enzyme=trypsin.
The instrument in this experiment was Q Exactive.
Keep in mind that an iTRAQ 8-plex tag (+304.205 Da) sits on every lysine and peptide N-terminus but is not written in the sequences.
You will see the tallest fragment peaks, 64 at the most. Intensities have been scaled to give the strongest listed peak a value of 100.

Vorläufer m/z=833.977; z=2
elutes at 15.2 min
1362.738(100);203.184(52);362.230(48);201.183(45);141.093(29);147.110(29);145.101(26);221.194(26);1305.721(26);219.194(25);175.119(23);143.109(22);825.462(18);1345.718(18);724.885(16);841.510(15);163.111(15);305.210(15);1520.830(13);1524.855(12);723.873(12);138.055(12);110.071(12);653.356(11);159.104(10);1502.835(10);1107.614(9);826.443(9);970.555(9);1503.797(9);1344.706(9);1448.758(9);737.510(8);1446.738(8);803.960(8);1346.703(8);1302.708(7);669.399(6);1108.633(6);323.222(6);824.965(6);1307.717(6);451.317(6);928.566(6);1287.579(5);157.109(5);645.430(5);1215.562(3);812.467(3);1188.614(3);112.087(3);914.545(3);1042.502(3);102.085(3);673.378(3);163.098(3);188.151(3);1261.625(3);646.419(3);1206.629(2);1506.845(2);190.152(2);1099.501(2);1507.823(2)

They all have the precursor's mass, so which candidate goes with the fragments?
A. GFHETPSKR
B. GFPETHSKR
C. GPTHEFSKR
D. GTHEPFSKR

Answer: C
Matches among the b and y ions: 4 for A, 4 for B, 8 for C and 6 for D.

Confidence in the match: 98%
Fragment matches: y1 at 175.119; y4 at 841.510; y5 at 970.555; y6 at 1107.614; y8 at 1305.721; y8^2+ at 653.356; b1 at 362.230; b5 at 826.443; b7-18 at 1042.502; parent-18^2+ at 824.965; parent-17^2+ at 825.462; imm(H) at 110.071; imm(R-17) at 112.087; cleaved tag at 305.210